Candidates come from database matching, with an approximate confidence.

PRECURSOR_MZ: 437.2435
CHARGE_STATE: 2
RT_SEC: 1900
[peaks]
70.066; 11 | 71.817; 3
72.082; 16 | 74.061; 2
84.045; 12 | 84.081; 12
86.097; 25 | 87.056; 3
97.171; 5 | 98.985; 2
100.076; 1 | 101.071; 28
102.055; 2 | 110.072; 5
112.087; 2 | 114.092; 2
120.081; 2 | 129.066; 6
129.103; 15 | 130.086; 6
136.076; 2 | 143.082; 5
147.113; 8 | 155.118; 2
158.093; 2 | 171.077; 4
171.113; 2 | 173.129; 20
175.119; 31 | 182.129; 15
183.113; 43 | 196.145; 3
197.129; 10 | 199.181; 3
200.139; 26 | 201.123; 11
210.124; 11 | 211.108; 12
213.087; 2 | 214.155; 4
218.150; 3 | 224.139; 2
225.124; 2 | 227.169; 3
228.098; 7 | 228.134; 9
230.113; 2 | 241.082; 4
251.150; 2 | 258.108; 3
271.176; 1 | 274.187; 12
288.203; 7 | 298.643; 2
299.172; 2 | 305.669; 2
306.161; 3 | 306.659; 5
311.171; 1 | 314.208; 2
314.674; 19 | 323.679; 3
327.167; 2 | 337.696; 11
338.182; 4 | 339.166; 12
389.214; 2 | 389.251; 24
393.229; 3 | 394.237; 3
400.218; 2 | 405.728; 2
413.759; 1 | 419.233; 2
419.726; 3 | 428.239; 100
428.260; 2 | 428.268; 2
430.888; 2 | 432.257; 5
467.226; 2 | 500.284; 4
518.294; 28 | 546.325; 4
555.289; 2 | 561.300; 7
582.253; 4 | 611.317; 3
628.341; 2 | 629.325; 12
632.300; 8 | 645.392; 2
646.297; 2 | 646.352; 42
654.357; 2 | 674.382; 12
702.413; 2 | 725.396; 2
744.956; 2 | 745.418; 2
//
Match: QVQETIR
Confidence in the match: very strong
Also possible: -
Elemental formula: C36H64N12O13
Calculated monoisotopic mass: 872.4716 Da
Cleavages seen: 6 of 6
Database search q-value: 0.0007
Protein match: Enhancer of mRNA-decapping protein 4 homolog (Ge-1, Q9VKK1)
Species: Drosophila melanogaster
Peaks accounted for: 175.119: y1; 288.203: y2; 389.251: y3; 518.294: y4; 646.352: y5; 323.679: y5 2+; 745.418: y6; 228.134: b2; 158.093: y1-NH3; 271.176: y2-NH3; 500.284: y4-H2O; 628.341: y5-H2O; 629.325: y5-NH3; 314.674: y5-H2O 2+; 210.124: b2-H2O; 211.108: b2-NH3; 338.182: b3-H2O; 339.166: b3-NH3; 467.226: b4-H2O; 101.071: a1; 200.139: a2; 428.239: precursor-H2O 2+; 230.113: int(QE-CO); 258.108: int(QE); 72.082: V immonium; 74.061: T immonium; 84.045: E-H2O immonium; 86.097: L/I immonium; 102.055: E immonium; 112.087: R-NH3 immonium

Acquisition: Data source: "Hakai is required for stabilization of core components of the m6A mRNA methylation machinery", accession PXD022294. The sample is from Drosophila melanogaster. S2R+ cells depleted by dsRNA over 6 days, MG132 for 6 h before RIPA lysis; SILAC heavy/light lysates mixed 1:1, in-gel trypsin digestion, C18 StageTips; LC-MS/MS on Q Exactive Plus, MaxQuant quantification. Sample details: strain: S2R+; material: cells; genotype: control knockdown (lacZ dsRNA). Digestion protease: trypsin. MS/MS on Q Exactive Plus, fragmentation by HCD.